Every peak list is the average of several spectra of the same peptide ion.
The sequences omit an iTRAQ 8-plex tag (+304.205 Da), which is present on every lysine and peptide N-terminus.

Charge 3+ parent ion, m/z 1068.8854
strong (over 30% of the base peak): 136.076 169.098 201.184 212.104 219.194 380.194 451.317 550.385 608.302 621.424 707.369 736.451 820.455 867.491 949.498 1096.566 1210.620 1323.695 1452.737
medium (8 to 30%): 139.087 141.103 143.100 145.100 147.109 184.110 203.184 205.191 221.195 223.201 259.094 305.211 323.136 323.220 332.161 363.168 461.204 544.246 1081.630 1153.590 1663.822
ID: GMDVLEFGGIEPNPAYETLMN[Deamidated]AVK
P(correct): 99%
Runners-up: none close
Mods: deamidation on N21
Formula: C129[13C]14H226N32[15N]2O44S2
Matched intensity: 73%
Protein: NADPH-dependent aldehyde reductase YqhD (yqhD, Q46856)
Residues: 56-79
Order not fixed by the main ion series: G1-D3, G9-I10, P12-N13, P14-E17, T18-L19
Annotated peaks: 451.317 -> y1+; 550.385 -> y2+; 621.424 -> y3+; 736.451 -> y4+; 867.491 -> y5+; 1081.630 -> y7+; 608.302 -> b3+; 707.369 -> b4+; 820.455 -> b5+; 949.498 -> b6+; 1096.566 -> b7+; 1153.590 -> b8+; 1323.695 -> b10+; 1452.737 -> b11+; 1663.822 -> b13+; 141.103 -> internal PA-CO; 169.098 -> internal PA; 184.110 -> internal PN-CO; 212.104 -> internal PN; 332.161 -> internal PAY; 380.194 -> internal PNPA; 461.204 -> internal PAYE; 136.076 -> immonium Y; 305.211 -> intact tag

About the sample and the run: Derived from Escherichia coli. Tandem mass spectra were obtained by HCD.